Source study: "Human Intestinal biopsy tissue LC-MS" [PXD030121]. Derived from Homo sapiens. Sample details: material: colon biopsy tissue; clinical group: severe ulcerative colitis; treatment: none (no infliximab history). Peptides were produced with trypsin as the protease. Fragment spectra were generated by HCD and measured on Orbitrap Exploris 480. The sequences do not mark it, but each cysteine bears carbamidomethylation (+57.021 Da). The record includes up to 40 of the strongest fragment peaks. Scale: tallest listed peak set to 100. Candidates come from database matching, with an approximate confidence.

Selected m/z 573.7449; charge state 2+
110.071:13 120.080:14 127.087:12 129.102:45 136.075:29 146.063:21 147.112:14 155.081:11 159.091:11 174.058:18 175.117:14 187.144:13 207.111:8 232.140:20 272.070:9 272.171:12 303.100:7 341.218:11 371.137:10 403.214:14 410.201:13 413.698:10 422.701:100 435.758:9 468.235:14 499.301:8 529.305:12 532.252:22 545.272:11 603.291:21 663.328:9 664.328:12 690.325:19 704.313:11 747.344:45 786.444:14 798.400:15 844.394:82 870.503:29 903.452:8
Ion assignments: 127.087 int(PG-CO); 146.063 a(1); 155.081 int(PG); 174.058 b(1); 175.117 y(1); 272.171 y(2); 303.100 b(2); 403.214 y(3); 413.698 y(8)-H2O^2; 422.701 y(8)^2; 532.252 y(4); 603.291 y(5); 690.325 y(6); 747.344 y(7); 844.394 y(8)
Top hit: (ac)-MEPGSAEMPR
Posterior probability: 0.99
Alternatives: n/a
Mods: acetylation on the N-terminus
Elemental formula: C46H75N13O17S2
Calculated monoisotopic mass: 1145.4845 Da
Bond coverage: 9 of 9
Protein match: Isoform 1C of AMP deaminase 3 (AMPD3, Q01432-3)
Species: Homo sapiens
Measured neutral mass: 1145.475 Da
Residues the ladder does not order: none